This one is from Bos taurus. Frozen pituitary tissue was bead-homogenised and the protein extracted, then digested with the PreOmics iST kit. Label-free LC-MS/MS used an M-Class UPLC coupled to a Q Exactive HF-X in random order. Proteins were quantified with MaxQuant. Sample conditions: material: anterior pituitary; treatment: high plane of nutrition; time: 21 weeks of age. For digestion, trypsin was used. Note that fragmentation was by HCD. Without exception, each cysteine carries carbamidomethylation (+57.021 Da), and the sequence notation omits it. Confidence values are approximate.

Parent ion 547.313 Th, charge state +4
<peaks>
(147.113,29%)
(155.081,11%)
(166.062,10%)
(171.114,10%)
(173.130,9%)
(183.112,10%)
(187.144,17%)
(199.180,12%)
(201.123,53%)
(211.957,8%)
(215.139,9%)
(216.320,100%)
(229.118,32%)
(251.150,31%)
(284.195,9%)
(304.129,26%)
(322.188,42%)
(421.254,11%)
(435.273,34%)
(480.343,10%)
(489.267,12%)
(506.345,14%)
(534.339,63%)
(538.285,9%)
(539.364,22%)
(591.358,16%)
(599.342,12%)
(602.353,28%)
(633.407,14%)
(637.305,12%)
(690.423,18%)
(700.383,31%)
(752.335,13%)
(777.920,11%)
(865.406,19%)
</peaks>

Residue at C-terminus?
K, lysine.

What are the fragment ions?
  147.113 y1 +K
  489.267 y4 +ENV
  602.353 y5 +L
  700.383 y13(2+)
  251.150 b2 +LH
  322.188 b3 +A
  435.273 b4 +L
  534.339 b5 +V
  633.407 b6 +V
  690.423 b7 +G
  506.345 a5
  284.195 int ALV
  421.254 int HALV

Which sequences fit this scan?
LHALVVGPGLGRDDALLENVK, firm

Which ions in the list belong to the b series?
b2, b3, b4, b5, b6 and b7.

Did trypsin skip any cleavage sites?
Yes, 1; the enzyme did not cut after R12.